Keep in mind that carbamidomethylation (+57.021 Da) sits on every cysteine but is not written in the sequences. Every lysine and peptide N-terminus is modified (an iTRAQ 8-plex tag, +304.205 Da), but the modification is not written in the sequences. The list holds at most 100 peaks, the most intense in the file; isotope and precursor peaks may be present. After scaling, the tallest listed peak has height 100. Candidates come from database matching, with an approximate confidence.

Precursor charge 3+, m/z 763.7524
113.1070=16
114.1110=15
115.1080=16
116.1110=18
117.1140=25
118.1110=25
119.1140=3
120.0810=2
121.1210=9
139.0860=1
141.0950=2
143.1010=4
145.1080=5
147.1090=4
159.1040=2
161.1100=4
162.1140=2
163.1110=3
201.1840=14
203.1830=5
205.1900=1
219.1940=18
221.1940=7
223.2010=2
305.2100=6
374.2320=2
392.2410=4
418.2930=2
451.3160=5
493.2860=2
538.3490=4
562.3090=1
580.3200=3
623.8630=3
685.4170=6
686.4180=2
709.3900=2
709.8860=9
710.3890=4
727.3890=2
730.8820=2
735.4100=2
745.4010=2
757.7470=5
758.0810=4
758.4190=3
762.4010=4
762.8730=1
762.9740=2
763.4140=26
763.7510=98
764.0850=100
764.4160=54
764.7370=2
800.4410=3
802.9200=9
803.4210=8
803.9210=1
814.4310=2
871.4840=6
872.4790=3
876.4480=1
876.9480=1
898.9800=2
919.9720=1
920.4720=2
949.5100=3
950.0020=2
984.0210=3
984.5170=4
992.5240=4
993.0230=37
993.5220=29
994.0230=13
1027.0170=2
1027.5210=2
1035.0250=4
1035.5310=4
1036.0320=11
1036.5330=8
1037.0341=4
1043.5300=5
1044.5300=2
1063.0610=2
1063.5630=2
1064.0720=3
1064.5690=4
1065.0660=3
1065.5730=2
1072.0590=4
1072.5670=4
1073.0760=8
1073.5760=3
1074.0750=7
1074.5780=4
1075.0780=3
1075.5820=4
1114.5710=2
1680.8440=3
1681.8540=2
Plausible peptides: {"STSFSKGDADFSK": "confident, 99%"}
Chemical formula: C80[13C]21H161N24[15N]3O32; Calculated monoisotopic mass: 2288.2417 Da; Precursor error: -2.7 ppm; Share of listed intensity explained: 61%; Cleavages seen: 11 of 12; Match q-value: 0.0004; Taxon: Phaeodactylum tricornutum
Peak labels:
prec(3+)+i: 764.0850
prec(3+): 763.7510
prec(3+)+2i: 764.4160
reporter ion: 118.1110
reporter ion: 117.1140
reporter ion: 116.1110
reporter ion: 115.1080
reporter ion: 113.1070
reporter ion: 114.1110
b8(2+): 709.8860
b10(2+): 802.9200
reporter ion: 121.1210
b10(2+)+i: 803.4210
y3: 685.4170
whole tag: 305.2100
y5: 871.4840
y7: 1043.5300
prec-H2O(3+): 757.7470
y1: 451.3160
b1: 392.2410
b8(2+)+i: 710.3890
y2: 538.3490
prec-H2O(3+)+i: 758.0810
reporter ion: 119.1140
y12(2+): 949.5100
b3: 580.3200
b6(2+): 623.8630
y4: 800.4410
prec-H2O(3+)+2i: 758.4190
b4-H2O: 709.3900
b9(2+): 745.4010
b4: 727.3890
y11(2+): 898.9800
y3+i: 686.4180
y7+i: 1044.5300
b5: 814.4310
b2: 493.2860
b12(2+)+i: 920.4720
b11(2+): 876.4480
b3-H2O: 562.3090
b10(2+)+2i: 803.9210
b12(2+): 919.9720
b11(2+)+i: 876.9480

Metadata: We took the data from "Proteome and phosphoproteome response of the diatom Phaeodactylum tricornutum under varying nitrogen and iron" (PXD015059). The material is from Phaeodactylum tricornutum. Experimental condition: material: cells. Proteins were digested with trypsin. The mass spectrometer used for acquisition was LTQ Orbitrap Velos.